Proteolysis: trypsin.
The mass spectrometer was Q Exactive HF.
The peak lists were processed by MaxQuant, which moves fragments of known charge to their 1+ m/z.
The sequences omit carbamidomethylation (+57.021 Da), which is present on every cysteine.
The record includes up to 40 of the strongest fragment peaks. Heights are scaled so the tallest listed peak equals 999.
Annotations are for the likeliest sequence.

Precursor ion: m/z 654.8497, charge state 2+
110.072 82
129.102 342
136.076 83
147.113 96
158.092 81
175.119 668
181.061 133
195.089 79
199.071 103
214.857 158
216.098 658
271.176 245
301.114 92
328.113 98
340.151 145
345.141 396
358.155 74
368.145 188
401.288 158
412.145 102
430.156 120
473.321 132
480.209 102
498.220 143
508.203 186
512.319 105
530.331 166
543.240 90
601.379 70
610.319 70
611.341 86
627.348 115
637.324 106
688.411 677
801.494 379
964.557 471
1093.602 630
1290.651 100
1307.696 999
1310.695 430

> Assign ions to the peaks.
y1 (147.113), y4 (473.321), y5 (601.379), y6 (688.411), y7 (801.494), y8 (964.557), y9 (1093.602), b2 (216.098), b3 (345.141), b4 (508.203), y1-H2O (129.102), b2-NH3 (199.071), b3-NH3 (328.113), a4 (480.209), imm Y (136.076)

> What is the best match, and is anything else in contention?
SQEYISQGLRK - 0.99

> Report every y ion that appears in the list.
y1, y4, y5, y6, y7, y8 and y9.